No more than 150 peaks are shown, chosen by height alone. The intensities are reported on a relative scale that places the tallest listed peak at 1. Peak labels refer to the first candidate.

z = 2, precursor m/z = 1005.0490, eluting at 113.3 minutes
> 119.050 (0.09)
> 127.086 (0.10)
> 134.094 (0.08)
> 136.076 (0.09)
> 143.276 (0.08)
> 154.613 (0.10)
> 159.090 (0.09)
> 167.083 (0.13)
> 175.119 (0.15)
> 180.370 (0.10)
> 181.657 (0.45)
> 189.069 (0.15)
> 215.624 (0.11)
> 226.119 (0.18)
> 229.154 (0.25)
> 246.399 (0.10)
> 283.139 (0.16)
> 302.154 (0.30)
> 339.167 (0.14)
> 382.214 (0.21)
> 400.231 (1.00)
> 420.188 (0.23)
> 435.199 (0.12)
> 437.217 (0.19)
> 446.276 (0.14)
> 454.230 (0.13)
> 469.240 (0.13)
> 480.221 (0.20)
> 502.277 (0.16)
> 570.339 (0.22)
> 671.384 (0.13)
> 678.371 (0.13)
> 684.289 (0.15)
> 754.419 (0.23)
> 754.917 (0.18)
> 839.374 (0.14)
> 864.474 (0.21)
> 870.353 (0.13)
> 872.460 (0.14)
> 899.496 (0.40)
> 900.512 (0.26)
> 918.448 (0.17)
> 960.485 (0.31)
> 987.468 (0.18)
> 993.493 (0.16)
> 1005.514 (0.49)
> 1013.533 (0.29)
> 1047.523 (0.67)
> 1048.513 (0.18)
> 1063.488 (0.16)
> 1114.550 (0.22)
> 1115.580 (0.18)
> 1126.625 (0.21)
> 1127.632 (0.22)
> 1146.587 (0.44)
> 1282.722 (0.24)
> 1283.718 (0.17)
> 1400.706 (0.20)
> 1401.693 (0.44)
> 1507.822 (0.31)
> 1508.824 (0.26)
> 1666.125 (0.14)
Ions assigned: 446.28 [y3 +WIK] | 899.50 [y8] | 1013.53 [y9 +N] | 1126.63 [y10 +I] | 1282.72 [y12 +GV] | 1507.82 [y14 +PQ] | 754.42 [y14++] | 189.07 [b2 +MG] | 302.15 [b3 +L] | 502.28 [b5 +LS] | 283.14 [int(PQG)] | 454.23 [int(PAVAD)] | 159.09 [imm. W] | 754.92 [y14++ 13C] | 1127.63 [y10 13C] | 1283.72 [y12 13C] | 1508.82 [y14 13C]
Rank 1: MGLLSPQGVINPAVADWIK 90%
Modifications: none | Calculated mass: 2008.0816 Da | Precursor error: +0.9 ppm | Share of listed intensity explained: 27%

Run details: Organism: Mycobacterium tuberculosis H37Rv. Protease used: trypsin. The experiment used Orbitrap Eclipse as its mass spectrometer.